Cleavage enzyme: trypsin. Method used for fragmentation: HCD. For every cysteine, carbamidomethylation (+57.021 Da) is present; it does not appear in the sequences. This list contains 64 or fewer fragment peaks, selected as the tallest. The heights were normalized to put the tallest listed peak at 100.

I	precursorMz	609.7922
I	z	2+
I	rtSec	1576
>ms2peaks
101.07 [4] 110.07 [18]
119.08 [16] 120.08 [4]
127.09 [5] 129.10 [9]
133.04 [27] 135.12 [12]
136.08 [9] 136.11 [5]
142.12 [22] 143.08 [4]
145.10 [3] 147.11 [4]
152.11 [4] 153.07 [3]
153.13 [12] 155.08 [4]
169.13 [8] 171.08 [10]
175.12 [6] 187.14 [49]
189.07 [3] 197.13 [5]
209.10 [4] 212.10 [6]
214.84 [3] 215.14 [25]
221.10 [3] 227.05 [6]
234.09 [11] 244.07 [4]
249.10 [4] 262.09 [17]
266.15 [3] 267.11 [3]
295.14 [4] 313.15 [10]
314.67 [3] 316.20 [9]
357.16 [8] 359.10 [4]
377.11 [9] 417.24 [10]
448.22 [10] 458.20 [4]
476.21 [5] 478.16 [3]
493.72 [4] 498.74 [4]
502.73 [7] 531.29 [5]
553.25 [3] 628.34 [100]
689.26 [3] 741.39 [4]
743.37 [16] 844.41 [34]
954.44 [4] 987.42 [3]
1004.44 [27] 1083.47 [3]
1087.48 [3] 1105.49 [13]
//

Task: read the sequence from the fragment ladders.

In neutral form, the 2+ precursor at m/z 609.7922 has a mass of 1217.570 Da.

y ladder as read from the C-terminus, with water plus a proton (19.018) as the base:
y1 153.13: +134.11 = K(+6.02)
y2 316.20: +163.07 = Y
y3 417.24: +101.04 = T
y4 531.29: +114.05 = N
y5 628.34: +97.05 = P
y6 743.37: +115.03 = D
y7 844.41: +101.04 = T
y8 1004.44: +160.03 = C(+57.02)
y9 1105.49: +101.05 = T
Whole peptide (MH+) minus the last y ion: 113.09 = L/I

For the b series, read from the N-terminus and start from a proton (1.007):
b2 215.14: +214.13 = a gap that could be L/I + T
b4 476.21: +261.07 = a gap that could be C(+57.02) + T, or M(+15.99) + N

The peptide that matches is ITCTDPNTYK[+6.0201], with a calculated mass of 1217.569 Da. The steps do not tell L from I, so the letters chosen there are not shown by the ladders.

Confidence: 99%
Ions assigned: 133.04: immonium C(cam), 135.12: y1-H2O, 136.08: immonium Y, 136.11: y1-NH3, 153.13: y1, 187.14: a2, 197.13: b2-H2O, 212.10: int. PN, 215.14: b2, 234.09: int. TC-CO, 244.07: int. TC-H2O, 262.09: int. TC, 295.14: int. PNT-H2O, 313.15: int. PNT, 314.67: y5++, 316.20: y2, 357.16: b3-H2O, 359.10: int. CTD-H2O, 377.11: int. CTD, 417.24: y3, 448.22: a4, 458.20: b4-H2O, 476.21: b4, 478.16: int. TCTD, 493.72: y8-H2O++, 502.73: y8++, 531.29: y4, 553.25: y9++, 628.34: y5, 743.37: y6, 844.41: y7, 987.42: y8-NH3, 1004.44: y8, 1087.48: y9-H2O, 1105.49: y9